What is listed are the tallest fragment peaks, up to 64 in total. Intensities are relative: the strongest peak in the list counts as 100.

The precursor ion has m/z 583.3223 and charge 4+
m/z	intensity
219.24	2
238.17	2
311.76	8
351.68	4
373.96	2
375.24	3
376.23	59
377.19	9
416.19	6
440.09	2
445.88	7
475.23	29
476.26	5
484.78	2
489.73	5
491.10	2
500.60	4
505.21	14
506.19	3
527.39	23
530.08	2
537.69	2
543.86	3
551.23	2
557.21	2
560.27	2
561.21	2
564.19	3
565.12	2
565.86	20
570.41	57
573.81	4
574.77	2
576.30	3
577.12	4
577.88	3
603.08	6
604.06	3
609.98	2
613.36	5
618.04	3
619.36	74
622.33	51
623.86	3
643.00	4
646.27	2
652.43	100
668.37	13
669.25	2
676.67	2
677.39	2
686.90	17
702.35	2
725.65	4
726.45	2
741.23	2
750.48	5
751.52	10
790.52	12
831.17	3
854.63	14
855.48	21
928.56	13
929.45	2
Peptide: (+229.16)-GC(+57.02)GVVEFK(+229.16)DEEFVK(+229.16)
Estimated confidence: 0.99
Other possibilities: n/a
Chemical formula: C97[13C]12H171N20[15N]3O30S
Monoisotopic mass: 2329.2597 Da
Precursor error: +0.2 ppm
Share of listed intensity explained: 29%
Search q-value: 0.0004
Protein's organism: Mus musculus
Measured neutral mass: 2329.260 Da
Residues whose order the peaks leave open: G1-E6, F7-E10
Matched peaks:
376.23 → y(1)
475.23 → y(2)
622.33 → y(3)
751.52 → y(4)
750.48 → y(8)^2
790.52 → b(10)^2
854.63 → b(11)^2
928.56 → b(12)^2
377.19 → y(1) iso1

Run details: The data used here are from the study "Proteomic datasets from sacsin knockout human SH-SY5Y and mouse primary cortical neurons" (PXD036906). Source species: Mus musculus. The proteins had been digested by trypsin. Fragmentation technique: CID. MS2 resolution: low (0.5 m/z tolerance).